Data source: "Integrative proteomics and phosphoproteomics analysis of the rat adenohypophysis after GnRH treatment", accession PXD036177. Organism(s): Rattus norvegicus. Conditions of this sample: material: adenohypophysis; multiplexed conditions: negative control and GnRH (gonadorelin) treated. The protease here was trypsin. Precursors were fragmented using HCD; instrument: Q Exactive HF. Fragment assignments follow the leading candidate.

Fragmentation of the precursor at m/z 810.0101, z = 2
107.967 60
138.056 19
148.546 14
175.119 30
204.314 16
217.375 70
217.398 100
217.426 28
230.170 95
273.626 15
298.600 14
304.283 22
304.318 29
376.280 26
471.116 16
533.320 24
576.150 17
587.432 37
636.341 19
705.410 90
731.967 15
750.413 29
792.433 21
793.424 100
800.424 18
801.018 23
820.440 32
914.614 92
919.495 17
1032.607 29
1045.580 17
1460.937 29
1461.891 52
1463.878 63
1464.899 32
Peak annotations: y1 376.280, y4 705.410, y5 820.440, y6 919.495, y7 1032.607, b1 587.432, b4 914.614, parent-H2O++ 801.018, whole tag 230.170
Proposed sequence: [TMT6plex]-K[TMT6plex]IVDQNSK[TMT6plex]
Reliability: confident
Could also be: none found
Mods: a TMT 6/10/11-plex tag on the N-terminus, a TMT 6/10/11-plex tag on K1 and a TMT 6/10/11-plex tag on K8
Matched intensity: 34%
Bond coverage: 5 of 7
Protein match: Carboxypeptidase E (Cpe, P15087)
Location: 217-224